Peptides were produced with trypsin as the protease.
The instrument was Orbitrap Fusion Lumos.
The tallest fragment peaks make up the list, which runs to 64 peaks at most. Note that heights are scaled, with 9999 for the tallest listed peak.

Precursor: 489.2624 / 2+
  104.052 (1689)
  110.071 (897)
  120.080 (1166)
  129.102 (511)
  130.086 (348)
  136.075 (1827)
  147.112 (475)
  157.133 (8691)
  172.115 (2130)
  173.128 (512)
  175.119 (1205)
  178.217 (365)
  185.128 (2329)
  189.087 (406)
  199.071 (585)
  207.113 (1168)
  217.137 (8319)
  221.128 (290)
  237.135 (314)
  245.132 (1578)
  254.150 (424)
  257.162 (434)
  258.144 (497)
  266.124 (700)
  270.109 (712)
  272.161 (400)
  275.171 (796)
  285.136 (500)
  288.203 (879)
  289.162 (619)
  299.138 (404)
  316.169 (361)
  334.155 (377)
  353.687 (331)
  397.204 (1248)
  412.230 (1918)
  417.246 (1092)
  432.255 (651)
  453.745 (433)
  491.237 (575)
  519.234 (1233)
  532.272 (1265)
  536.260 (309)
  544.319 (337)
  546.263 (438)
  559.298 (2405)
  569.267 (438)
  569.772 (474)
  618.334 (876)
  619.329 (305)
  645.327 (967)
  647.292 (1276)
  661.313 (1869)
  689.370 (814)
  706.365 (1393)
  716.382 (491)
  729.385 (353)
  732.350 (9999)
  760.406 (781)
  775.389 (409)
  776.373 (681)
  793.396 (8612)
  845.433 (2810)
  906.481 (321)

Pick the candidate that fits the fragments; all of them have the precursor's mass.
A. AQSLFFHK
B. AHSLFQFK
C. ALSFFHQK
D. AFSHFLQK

The answer is C, ALSFFHQK. A count of matched b and y ions gives 3 for A, 3 for B, 12 for C and 4 for D.

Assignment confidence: confident, 99%
Annotated peaks: 110.071 (imm. H); 120.080 (imm. F); 129.102 (y1-H2O); 130.086 (y1-NH3); 147.112 (y1); 157.133 (a2); 185.128 (b2); 254.150 (b3-H2O); 257.162 (y2-H2O); 258.144 (y2-NH3); 272.161 (b3); 275.171 (y2); 353.687 (y5^2); 397.204 (y6^2); 412.230 (y3); 453.745 (y7^2); 519.234 (SFFH internal); 559.298 (y4); 706.365 (y5); 775.389 (y6-H2O); 776.373 (y6-NH3); 793.396 (y6); 906.481 (y7)